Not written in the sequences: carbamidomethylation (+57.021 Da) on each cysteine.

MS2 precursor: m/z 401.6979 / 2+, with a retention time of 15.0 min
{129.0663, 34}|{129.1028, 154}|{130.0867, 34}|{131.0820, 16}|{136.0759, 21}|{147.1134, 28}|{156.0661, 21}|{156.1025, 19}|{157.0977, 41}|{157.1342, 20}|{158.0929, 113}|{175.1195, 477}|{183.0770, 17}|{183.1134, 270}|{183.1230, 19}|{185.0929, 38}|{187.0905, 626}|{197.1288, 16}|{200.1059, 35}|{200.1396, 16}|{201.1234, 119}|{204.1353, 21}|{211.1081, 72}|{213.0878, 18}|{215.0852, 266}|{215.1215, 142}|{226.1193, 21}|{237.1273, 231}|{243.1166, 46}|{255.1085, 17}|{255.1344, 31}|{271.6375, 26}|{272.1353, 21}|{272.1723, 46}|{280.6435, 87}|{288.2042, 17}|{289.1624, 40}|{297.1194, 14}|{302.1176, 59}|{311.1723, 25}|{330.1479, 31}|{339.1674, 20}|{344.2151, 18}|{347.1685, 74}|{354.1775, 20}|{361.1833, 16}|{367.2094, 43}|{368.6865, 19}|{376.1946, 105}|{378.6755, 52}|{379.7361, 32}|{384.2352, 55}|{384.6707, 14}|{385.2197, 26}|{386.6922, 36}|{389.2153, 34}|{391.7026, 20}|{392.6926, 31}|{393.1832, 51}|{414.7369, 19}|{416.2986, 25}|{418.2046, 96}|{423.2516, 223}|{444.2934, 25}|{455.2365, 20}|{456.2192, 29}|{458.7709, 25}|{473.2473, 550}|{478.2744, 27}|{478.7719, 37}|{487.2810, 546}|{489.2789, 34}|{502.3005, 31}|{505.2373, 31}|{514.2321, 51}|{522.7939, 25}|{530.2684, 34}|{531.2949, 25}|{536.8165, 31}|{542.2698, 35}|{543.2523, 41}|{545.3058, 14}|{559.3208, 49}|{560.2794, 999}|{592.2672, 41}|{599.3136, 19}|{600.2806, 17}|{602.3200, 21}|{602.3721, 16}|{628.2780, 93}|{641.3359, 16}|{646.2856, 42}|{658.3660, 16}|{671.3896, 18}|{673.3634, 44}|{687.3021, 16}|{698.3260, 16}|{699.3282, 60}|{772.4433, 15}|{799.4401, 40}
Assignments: no assignments
ID: unassigned
Neutral mass: 801.381 Da

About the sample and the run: This one is from Chlamydomonas reinhardtii. The sample was digested using trypsin. Recorded on Orbitrap Exploris 480.